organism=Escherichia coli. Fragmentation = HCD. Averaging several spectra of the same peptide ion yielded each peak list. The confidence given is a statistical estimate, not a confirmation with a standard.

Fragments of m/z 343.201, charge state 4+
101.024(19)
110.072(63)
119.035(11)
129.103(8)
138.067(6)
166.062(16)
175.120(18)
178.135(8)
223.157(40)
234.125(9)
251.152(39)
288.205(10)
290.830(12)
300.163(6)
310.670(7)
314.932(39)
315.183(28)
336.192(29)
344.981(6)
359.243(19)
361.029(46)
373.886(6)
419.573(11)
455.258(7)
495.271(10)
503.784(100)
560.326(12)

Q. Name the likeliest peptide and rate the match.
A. IHLPGREAHALR
Confidence: firm, 99%
Alternative assignments: none found

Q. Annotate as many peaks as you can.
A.
  110.07 imm. H
  175.12 y1
  223.16 a2
  251.15 b2
  288.21 y2
  314.93 y11++++
  315.18 y11++++ M+1
  336.19 y9+++
  359.24 y3
  373.89 y10+++
  419.57 y11+++
  455.26 y8++
  495.27 y9-NH3++
  503.78 y9++
  560.33 y10++